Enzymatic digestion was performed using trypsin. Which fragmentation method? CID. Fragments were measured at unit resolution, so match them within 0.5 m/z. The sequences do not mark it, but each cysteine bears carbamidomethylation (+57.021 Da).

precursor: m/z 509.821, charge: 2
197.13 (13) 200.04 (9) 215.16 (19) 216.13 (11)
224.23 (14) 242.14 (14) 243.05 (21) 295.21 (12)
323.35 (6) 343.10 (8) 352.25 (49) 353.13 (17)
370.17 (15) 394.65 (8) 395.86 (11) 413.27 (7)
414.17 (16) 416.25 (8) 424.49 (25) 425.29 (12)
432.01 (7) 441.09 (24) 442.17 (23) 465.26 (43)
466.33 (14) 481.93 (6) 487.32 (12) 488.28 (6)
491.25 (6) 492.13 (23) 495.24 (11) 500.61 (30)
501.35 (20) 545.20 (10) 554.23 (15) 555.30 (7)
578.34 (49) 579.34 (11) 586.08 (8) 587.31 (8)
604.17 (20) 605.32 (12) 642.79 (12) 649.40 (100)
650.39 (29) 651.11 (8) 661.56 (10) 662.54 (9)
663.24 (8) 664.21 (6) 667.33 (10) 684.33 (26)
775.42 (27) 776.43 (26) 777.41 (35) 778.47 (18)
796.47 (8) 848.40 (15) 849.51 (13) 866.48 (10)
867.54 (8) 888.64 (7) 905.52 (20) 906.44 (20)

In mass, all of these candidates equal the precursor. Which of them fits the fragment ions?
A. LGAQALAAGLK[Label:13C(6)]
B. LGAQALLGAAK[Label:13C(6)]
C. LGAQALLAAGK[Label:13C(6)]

B, sequence LGAQALLGAAK[Label:13C(6)]. For the b and y ions, the match counts are 14 for A, 16 for B and 14 for C.

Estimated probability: 0.99
Fragment matches: y7+ (649.40) | y6+ (578.34) | y4+ (352.25) | y5+ (465.26) | y8+ (777.41) | precursor-H2O++ (500.61) | y10+ (905.52) | y8+ iso1 (778.47) | b6+ (554.23) | b4+ (370.17) | y9+ or b10-H2O+ (848.40) | b3+ (242.14) | y5+ iso1 (466.33) | y2+ or b3-H2O+ (224.23) | y3+ (295.21) | y6+ iso1 (579.34) | b10+ (866.48) | b7+ (667.33) | a5+ (413.27) | b6+ iso1 (555.30)